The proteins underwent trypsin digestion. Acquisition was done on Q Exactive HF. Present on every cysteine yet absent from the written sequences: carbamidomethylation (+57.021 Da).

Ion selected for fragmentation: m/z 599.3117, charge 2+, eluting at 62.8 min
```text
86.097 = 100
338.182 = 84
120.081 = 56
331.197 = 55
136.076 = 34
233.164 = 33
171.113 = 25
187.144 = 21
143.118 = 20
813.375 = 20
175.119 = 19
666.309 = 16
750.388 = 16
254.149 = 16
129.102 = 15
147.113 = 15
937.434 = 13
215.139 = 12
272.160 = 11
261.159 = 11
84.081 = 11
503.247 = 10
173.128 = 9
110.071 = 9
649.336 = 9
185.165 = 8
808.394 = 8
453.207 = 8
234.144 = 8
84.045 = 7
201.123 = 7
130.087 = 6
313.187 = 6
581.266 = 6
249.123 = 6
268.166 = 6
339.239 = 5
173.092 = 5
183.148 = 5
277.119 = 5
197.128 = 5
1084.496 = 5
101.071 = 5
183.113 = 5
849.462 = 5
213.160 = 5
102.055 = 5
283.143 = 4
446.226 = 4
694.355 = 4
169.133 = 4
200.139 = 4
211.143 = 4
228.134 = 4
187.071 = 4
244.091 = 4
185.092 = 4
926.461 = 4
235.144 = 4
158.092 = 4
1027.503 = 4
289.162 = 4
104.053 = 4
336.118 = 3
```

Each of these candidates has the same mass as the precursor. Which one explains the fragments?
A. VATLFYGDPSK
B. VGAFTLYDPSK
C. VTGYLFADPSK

Candidate A, VATLFYGDPSK. b and y ions matched: 11 for A, 5 for B and 5 for C.

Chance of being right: 0.99
Peaks accounted for: 84.081 immonium K-NH3 | 86.097 immonium L/I | 120.081 immonium F | 129.102 y1-H2O | 130.087 y1-NH3 | 136.076 immonium Y | 143.118 a2 | 147.113 y1 | 171.113 b2 | 173.092 AT internal | 185.092 PS internal | 187.144 TL-CO internal | 197.128 TL-H2O internal | 215.139 TL internal | 233.164 LF-CO internal | 234.144 y2 | 254.149 b3-H2O | 261.159 LF internal | 272.160 b3 | 313.187 y3-H2O | 331.197 y3 | 336.118 YGD internal | 446.226 y4 | 503.247 y5 | 666.309 y6 | 813.375 y7 | 926.461 y8 | 1027.503 y9